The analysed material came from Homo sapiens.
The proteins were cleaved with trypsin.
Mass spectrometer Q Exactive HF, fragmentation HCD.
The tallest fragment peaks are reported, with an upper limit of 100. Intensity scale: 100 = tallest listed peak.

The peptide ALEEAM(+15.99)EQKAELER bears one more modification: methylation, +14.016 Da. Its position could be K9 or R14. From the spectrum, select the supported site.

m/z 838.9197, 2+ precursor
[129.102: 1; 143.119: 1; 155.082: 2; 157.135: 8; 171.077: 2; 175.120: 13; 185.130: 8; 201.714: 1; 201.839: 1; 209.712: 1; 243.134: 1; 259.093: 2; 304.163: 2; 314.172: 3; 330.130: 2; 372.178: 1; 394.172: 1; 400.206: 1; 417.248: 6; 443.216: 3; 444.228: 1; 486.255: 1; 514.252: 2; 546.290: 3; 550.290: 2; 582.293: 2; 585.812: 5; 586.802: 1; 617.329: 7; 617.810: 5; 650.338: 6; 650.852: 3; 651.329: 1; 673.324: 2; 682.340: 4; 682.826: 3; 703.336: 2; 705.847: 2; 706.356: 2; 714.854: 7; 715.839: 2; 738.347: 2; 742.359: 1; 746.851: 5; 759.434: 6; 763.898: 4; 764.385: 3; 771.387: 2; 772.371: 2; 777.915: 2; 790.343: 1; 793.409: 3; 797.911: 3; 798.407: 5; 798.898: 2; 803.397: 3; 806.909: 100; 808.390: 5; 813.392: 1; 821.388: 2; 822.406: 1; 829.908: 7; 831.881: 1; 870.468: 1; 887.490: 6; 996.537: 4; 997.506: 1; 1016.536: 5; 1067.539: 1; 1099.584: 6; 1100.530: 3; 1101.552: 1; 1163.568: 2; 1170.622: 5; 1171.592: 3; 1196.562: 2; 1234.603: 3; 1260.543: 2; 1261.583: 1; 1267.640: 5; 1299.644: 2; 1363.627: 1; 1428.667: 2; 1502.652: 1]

For y1 at 175.120, y3 at 417.248 and y5 at 617.329, K9 gives a match and placement on R14 gives none. The site is K9, that is, ALEEAM(+15.99)EQK(+14.02)AELER.

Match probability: 0.90
Peak identities:
806.91,p-CH4SO++
175.12,y1
185.13,b2
157.14,a2
714.85,y12-CH4SO++
617.33,y5
829.91,p-H2O++
887.49,y7
1099.58,y9-CH4SO
759.43,y6
417.25,y3
617.81,y10++
585.81,y10-CH4SO++
746.85,y12++
1016.54,y8
1170.62,y10-CH4SO
682.34,y11++
443.22,b4
314.17,b3
1234.60,y10
803.40,y13++
546.29,y4
330.13,internal-EEA
550.29,y9-CH4SO++
582.29,y9++
1163.57,y9
673.32,y11-H2O++
514.25,b5
304.16,y2
738.35,y12-NH3++
1067.54,b10-CH4SO
870.47,y7-NH3
372.18,internal-LEE
790.34,b7
486.26,a5